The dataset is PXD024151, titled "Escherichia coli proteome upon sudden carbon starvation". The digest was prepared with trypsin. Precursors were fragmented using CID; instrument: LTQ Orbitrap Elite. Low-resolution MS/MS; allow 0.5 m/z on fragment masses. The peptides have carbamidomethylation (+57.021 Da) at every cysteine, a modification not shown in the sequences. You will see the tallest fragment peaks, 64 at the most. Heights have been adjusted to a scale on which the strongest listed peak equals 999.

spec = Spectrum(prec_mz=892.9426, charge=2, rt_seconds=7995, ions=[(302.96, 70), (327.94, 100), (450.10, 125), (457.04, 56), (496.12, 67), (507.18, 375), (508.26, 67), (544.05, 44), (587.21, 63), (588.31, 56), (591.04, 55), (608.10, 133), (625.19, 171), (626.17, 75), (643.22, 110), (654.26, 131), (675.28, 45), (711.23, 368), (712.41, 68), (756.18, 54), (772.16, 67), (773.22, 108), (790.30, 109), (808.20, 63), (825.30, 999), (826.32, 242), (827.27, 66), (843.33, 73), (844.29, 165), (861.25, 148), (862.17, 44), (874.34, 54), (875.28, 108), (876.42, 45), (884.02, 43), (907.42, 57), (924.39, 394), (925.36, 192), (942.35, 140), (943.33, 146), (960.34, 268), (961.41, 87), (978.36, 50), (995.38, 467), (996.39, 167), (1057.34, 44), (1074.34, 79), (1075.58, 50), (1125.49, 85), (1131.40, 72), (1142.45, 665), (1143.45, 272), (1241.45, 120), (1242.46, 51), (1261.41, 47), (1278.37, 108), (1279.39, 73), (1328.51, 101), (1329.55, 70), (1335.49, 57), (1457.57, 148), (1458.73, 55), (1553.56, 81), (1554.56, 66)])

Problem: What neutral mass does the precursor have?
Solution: Applying (m/z − 1.00728) × 2 yields 1783.871 Da.

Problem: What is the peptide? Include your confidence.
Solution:
#1 NNVESVFAVNGFGFAGR 0.99

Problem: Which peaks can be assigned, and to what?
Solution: 302.96 = y3, 450.10 = y4, 507.18 = y5, 654.26 = y6, 711.23 = y7, 825.30 = y8, 924.39 = y9, 995.38 = y10, 1142.45 = y11, 1241.45 = y12, 1328.51 = y13, 1457.57 = y14, 327.94 = b3, 457.04 = b4, 544.05 = b5, 643.22 = b6, 790.30 = b7, 861.25 = b8, 960.34 = b9, 1074.34 = b10, 1131.40 = b11, 1278.37 = b12, 1335.49 = b13, 1553.56 = b15, 808.20 = y8-NH3, 907.42 = y9-NH3, 978.36 = y10-NH3, 1125.49 = y11-NH3, 625.19 = b6-H2O, 772.16 = b7-H2O, 773.22 = b7-NH3, 843.33 = b8-H2O, 844.29 = b8-NH3, 942.35 = b9-H2O, 943.33 = b9-NH3, 1057.34 = b10-NH3, 1261.41 = b12-NH3, 884.02 = prec-H2O(2+), 508.26 = y5 M+1, 712.41 = y7 M+1, 826.32 = y8 M+1, 862.17 = b8 M+1, 925.36 = y9 M+1, 961.41 = b9 M+1, 996.39 = y10 M+1, 1143.45 = y11 M+1, 1242.46 = y12 M+1, 1279.39 = b12 M+1, 1329.55 = y13 M+1, 1458.73 = y14 M+1, 1554.56 = b15 M+1